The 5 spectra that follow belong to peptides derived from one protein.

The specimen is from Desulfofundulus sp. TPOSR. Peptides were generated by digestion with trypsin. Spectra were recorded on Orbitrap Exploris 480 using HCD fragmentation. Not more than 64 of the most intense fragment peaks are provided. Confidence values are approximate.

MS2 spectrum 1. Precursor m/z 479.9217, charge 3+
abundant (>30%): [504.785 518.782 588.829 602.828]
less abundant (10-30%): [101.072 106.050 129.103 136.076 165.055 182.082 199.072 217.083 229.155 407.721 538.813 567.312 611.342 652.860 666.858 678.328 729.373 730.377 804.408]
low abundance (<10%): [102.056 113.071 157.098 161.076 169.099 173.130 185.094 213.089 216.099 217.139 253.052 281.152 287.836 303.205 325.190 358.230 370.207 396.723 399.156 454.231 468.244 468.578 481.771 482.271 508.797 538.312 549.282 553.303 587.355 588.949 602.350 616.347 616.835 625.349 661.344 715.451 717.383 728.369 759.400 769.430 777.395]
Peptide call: GMPRPRPPFPAQS
ID confidence: 99%
Explained peaks: 106.050: y1; 625.349: y11++; 396.723: b7++; 518.782: b9++; 567.312: b10++; 602.828: b11++; 666.858: b12++; 216.099: y2-H2O; 217.083: y2-NH3; 616.347: y11-H2O++; 616.835: y11-NH3++; 161.076: a2; 101.072: immonium Q

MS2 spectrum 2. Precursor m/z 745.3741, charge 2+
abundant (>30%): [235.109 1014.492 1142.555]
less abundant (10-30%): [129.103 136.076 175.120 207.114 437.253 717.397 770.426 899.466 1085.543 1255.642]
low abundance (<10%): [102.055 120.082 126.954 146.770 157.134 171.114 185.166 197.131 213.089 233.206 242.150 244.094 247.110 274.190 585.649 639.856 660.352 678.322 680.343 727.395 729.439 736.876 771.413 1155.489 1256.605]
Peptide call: YAIGADEGYIYVR
ID confidence: 99%
Explained peaks: 175.120: y1; 274.190: y2; 437.253: y3; 770.426: y6; 899.466: y7; 1014.492: y8; 1085.543: y9; 1142.555: y10; 1255.642: y11; 235.109: b2; 207.114: a2; 171.114: int. IG; 242.150: int. AIG; 244.094: int. GAD; 102.055: immonium E; 136.076: immonium Y

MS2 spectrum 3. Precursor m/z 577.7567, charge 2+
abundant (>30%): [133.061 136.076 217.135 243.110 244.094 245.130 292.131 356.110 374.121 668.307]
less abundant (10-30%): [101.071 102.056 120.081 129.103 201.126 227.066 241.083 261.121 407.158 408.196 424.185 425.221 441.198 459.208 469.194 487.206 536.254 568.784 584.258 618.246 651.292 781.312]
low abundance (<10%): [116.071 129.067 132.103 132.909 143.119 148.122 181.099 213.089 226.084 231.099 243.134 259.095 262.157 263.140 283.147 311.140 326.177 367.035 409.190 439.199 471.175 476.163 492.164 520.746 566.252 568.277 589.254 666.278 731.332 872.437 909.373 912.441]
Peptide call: EEDIPFYQN
ID confidence: 99%
Explained peaks: 133.061: y1; 261.121: y2; 424.185: y3; 668.307: y5; 259.095: b2; 374.121: b3; 487.206: b4; 584.258: b5; 731.332: b6; 243.110: y2-H2O; 244.094: y2-NH3; 407.158: y3-NH3; 241.083: b2-H2O; 356.110: b3-H2O; 469.194: b4-H2O; 566.252: b5-H2O; 102.056: a1; 231.099: a2; 459.208: a4; 217.135: int. PF-CO; 245.130: int. PF; 283.147: int. FY-CO; 292.131: int. YQ; 311.140: int. FY; 408.196: int. PFY; 439.199: int. FYQ; 536.254: int. PFYQ; 101.071: immonium Q; 120.081: immonium F; 136.076: immonium Y

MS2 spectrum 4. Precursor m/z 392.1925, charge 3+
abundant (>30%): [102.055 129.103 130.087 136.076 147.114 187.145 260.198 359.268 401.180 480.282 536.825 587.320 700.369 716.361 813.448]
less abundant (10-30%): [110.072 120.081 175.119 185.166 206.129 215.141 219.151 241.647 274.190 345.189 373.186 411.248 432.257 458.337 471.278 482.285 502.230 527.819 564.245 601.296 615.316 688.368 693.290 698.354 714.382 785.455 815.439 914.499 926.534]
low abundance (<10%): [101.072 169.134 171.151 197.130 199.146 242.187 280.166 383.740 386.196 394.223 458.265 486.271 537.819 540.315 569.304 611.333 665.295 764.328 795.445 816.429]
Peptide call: RDEYEAHVR
ID confidence: 99%
Explained peaks: 175.119: y1; 274.190: y2; 411.248: y3; 206.129: y3++; 482.285: y4; 241.647: y4++; 611.333: y5; 401.180: b3; 564.245: b4; 693.290: b5; 764.328: b6; 394.223: y3-NH3; 373.186: a3; 665.295: a5; 386.196: parent-H2O+++; 102.055: immonium E; 110.072: immonium H; 136.076: immonium Y

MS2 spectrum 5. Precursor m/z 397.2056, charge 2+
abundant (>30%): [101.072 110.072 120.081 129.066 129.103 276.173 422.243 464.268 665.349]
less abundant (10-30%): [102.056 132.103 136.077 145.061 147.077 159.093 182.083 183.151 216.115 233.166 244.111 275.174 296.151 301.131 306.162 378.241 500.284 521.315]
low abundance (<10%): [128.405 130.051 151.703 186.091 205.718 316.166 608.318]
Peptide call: GAGWFKQ
ID confidence: 98%
Explained peaks: 147.077: y1; 275.174: y2; 422.243: y3; 608.318: y4; 665.349: y5; 129.066: b2; 186.091: b3; 130.051: y1-NH3; 296.151: y4-NH3++; 101.072: a2; 216.115: int. GW-CO; 244.111: int. GW; 276.173: int. FK; 120.081: immonium F; 159.093: immonium W

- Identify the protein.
  NADH-quinone oxidoreductase subunit F (SAMN02745219_02957, A0A1M6KRM0, Desulfofundulus thermosubterraneus).

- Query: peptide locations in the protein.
  EEDIPFYQN (135-143), YAIGADEGYIYVR (254-266), GMPRPRPPFPAQS (328-340), GAGWFKQ (365-371), RDEYEAHVR (548-556).

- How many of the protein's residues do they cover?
  51 of its 626 residues (8%).